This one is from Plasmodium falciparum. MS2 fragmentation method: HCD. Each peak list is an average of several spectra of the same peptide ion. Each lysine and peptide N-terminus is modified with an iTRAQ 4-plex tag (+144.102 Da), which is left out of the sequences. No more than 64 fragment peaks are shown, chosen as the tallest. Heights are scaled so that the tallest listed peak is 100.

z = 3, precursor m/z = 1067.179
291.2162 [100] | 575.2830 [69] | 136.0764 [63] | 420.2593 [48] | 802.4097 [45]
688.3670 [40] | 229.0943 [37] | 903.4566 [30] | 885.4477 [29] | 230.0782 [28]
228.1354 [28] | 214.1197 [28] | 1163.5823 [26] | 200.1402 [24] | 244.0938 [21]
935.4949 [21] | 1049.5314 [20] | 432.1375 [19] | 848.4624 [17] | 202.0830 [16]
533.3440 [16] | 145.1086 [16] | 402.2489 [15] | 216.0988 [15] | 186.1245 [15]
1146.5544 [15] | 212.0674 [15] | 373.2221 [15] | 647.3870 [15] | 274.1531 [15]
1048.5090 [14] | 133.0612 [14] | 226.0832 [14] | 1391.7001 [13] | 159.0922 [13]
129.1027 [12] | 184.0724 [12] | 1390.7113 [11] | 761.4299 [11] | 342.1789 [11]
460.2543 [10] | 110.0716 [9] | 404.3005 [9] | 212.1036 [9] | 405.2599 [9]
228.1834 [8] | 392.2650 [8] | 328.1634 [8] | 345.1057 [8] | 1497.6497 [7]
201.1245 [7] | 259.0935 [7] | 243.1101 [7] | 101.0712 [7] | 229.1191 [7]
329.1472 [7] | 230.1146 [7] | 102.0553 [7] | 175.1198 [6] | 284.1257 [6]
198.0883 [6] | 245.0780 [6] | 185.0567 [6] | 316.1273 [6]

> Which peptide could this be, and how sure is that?
1. EVSDLNTYSDNDVNVNINNSSNNIEK	99%

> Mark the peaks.
* 102.0553 = imm(E)
* 136.0764 = imm(Y)
* 145.1086 = tag ion
* 184.0724 = int. NS-H2O
* 186.1245 = int. VN-CO
* 198.0883 = int. NT-H2O
* 200.1402 = int. LN-CO
* 201.1245 = int. DL-CO
* 202.0830 = int. NS
* 214.1197 = int. VN
* 216.0988 = int. NT
* 228.1354 = int. LN
* 229.0943 = int. NN
* 229.1191 = int. DL
* 230.0782 = int. DN
* 274.1531 = b1
* 291.2162 = y1
* 316.1273 = int. NNS
* 328.1634 = int. NVN
* 329.1472 = int. NDV
* 342.1789 = int. NIN
* 345.1057 = int. DND
* 373.2221 = b2
* 402.2489 = y2-H2O
* 420.2593 = y2
* 432.1375 = int. SDND
* 460.2543 = b3
* 533.3440 = y3
* 575.2830 = b4
* 647.3870 = y4
* 688.3670 = b5
* 761.4299 = y5
* 802.4097 = b6
* 848.4624 = y6
* 885.4477 = b7-H2O
* 903.4566 = b7
* 935.4949 = y7
* 1048.5090 = b8-H2O
* 1049.5314 = y8
* 1146.5544 = y9-NH3
* 1163.5823 = y9
* 1390.7113 = y11
* 1391.7001 = y11 M+1
* 1497.6497 = b12

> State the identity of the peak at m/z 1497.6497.
It is b12 at m/z 1497.6497: the first 12 residues (EVSDLNTYSDND), charge 1+.

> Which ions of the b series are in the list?
b1, b2, b3, b4, b5, b6, b7 and b12.

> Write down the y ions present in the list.
y1, y2, y3, y4, y5, y6, y7, y8, y9 and y11.